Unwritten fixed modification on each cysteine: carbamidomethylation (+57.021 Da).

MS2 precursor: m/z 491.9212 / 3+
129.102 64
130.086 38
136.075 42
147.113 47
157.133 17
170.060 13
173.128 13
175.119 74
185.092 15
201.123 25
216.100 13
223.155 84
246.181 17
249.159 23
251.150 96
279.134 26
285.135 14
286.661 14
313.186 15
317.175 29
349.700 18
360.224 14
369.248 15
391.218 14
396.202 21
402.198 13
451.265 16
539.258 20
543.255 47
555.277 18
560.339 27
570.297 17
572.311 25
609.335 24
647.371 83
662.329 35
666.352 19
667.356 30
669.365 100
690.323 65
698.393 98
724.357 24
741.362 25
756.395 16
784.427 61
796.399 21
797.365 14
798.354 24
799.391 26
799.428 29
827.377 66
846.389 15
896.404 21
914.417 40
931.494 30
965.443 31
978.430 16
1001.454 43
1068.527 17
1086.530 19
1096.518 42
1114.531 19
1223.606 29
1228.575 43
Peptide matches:
  HLYEFHSSLNVK: very strong
Modified residues: none
Chemical formula: C68H100N18O19
Calculated monoisotopic mass: 1472.7412 Da
Share of listed intensity explained: 57%
Backbone bonds with an ion: 9 of 11
Source protein: Kinesin motor domain-containing protein (g.34699, A0A1B6G7M4)
Location: 40-51
Precursor neutral mass: 1472.742 Da
Order not fixed by the main ion series: H1-L2, Y3-E4
Labelled peaks: y(1) (147.11), y(2) (246.18), y(3) (360.22), y(5) (560.34), y(6) (647.37), y(7) (784.43), y(8) (931.49), y(10) (1223.61), b(2) (251.15), b(4) (543.26), b(5) (690.32), b(6) (827.38), b(7) (914.42), b(8) (1001.45), b(9) (1114.53), b(10) (1228.58), y(1)-H2O (129.10), y(1)-NH3 (130.09), b(3)-H2O (396.20), b(7)-H2O (896.40), b(9)-H2O (1096.52), a(2) (223.16), a(5) (662.33), a(6) (799.39), a(9) (1086.53), int(SL-CO) (173.13), int(SL) (201.12), int(FH) (285.14), int(SSLN) (402.20), Imm-Y (136.08)

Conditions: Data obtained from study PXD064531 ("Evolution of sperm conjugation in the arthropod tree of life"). The study traces how sperm conjugation evolved across arthropods and uses comparative proteomics of spermatostyles (sperm conjugate structures) from true bugs to test for molecular convergence with beetles. Spermatostyles pooled from several males were prepared in two replicate samples per species, each split into four gel slices. Conditions of this sample: organism: Cuerna striata; material: spermatostyles (pooled from several males); extract: SDS-PAGE gel slice, in-gel tryptic digest; fraction: gel slice 2. The protease here was trypsin. Mass spectrometer: Orbitrap Fusion Lumos.